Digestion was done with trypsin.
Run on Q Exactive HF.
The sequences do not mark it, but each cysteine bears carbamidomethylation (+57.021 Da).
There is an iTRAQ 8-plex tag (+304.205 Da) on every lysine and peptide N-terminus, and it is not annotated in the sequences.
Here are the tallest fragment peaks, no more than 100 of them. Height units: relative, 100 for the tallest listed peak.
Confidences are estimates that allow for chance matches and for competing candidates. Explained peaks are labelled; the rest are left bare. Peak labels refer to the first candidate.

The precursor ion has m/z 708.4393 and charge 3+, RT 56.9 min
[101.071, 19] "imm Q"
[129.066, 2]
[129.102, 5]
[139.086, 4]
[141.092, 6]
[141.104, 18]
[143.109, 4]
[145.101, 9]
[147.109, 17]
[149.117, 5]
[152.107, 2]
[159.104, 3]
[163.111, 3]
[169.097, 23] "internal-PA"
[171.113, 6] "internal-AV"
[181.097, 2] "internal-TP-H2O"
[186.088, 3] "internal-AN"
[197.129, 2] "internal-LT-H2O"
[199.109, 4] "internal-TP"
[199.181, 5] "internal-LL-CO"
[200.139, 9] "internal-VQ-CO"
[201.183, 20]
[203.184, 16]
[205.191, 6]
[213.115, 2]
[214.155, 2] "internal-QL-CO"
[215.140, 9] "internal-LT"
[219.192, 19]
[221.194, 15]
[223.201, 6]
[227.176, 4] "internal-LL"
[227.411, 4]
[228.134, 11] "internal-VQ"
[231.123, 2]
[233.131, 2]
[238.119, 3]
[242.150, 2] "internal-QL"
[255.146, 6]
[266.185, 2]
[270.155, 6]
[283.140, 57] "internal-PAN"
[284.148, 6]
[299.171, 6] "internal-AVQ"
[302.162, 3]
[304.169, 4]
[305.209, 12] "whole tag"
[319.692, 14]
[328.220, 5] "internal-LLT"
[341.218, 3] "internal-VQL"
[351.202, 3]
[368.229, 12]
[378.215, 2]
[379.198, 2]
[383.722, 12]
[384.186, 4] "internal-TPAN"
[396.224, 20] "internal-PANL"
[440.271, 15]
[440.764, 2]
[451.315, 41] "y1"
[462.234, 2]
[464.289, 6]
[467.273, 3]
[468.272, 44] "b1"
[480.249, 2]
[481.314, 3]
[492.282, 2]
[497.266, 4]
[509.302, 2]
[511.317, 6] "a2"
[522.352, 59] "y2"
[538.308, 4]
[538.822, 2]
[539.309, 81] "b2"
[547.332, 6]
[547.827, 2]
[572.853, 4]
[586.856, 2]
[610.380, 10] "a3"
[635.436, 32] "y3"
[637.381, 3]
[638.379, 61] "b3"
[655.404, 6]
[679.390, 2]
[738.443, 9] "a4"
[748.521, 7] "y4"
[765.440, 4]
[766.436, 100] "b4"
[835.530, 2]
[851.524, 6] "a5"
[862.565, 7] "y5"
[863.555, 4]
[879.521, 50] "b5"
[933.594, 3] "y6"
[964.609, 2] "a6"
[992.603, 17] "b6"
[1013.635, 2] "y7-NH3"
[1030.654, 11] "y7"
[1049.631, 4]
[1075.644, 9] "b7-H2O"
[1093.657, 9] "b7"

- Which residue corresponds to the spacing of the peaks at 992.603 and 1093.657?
  The residue matching the gap of 101.054 is threonine (T), residue mass 101.048.

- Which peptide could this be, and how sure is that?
  YAVQLLTPANLLAK (confidence 99%)

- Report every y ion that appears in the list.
  y1, y2, y3, y4, y5, y6 and y7.